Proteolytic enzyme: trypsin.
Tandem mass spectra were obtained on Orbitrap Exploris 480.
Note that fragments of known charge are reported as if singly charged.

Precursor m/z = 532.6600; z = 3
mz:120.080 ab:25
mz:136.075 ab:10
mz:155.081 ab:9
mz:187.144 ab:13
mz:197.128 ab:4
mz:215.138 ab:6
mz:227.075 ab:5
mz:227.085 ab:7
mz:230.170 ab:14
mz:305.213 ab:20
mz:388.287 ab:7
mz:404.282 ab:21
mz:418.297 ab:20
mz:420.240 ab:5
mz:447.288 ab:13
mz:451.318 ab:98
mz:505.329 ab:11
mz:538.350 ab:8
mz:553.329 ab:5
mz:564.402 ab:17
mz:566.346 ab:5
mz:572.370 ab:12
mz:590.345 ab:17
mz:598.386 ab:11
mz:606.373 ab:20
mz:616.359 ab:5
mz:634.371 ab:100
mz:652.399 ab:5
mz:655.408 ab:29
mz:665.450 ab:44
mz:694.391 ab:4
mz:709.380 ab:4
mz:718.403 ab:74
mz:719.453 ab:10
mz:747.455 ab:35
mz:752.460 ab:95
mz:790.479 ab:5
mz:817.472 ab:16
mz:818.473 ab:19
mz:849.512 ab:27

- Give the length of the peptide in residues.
  9 residues long.

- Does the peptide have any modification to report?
  Yes, report a TMTpro tag on the N-terminus and a TMTpro tag on K9.

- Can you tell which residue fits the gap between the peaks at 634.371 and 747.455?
  The gap is 113.084, which matches leucine or isoleucine (L/I), residue mass 113.084.

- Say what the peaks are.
  b3 634.371
y1 451.318
y4 752.460
b4 747.455
y3 655.408
y5 849.512
immonium F 120.080
b1 404.282
cleaved tag 305.213
a3 606.373
y2 598.386
b2 505.329
internal PG 155.081
b3-H2O 616.359

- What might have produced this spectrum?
  [TMTpro]-VTELPPGFK[TMTpro] (99%)

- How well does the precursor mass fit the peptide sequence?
  Taking 532.6599 as the calculated m/z, the error equals +0.1 ppm.